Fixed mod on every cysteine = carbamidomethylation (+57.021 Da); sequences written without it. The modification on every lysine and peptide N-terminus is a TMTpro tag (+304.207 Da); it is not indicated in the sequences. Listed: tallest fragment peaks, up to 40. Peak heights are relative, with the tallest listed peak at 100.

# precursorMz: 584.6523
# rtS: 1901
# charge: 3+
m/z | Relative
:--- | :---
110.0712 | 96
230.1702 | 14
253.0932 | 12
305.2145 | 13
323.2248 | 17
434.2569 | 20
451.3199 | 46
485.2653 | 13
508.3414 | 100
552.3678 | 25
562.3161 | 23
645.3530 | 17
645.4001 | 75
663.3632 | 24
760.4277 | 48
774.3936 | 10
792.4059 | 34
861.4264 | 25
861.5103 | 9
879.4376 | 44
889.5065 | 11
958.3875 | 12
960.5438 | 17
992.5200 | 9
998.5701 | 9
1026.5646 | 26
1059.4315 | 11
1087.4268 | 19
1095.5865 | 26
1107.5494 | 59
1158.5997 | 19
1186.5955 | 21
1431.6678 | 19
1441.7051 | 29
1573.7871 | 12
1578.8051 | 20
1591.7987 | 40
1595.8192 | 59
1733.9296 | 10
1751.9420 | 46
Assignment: EQTESIDHGK (secure)
PTMs: only the fixed ones
Elemental formula: C62[13C]14H124N16[15N]4O26
Calculated mass: 1750.9347 Da
Matched intensity: 63%
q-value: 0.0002
Source protein: Protein piccolo (Pclo, Q9JKS6)
Order not fixed by the main ion series: none
Peaks accounted for: 451.3199 is y1; 508.3414 is y2; 645.4001 is y3; 760.4277 is y4; 960.5438 is y6; 434.2569 is b1; 562.3161 is b2; 663.3632 is b3; 792.4059 is b4; 879.4376 is b5; 992.5200 is b6; 1107.5494 is b7; 645.3530 is b3-H2O; 774.3936 is b4-H2O; 861.4264 is b5-H2O; 1751.9420 is p; 253.0932 is internal-DH; 110.0712 is immonium H; 305.2145 is tag ion

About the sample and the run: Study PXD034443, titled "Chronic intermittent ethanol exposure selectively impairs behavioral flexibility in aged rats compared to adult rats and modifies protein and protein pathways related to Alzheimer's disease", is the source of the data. Source species: Rattus norvegicus. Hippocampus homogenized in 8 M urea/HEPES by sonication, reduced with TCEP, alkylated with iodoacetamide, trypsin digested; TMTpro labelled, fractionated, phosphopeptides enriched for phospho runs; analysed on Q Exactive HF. Sample conditions: material: hippocampus; time: young adult (8 weeks old at start); tmt mix: ethanol gavage and water gavage rats; fraction: 12. Proteolytic enzyme: trypsin. The spectra were recorded on Q Exactive HF.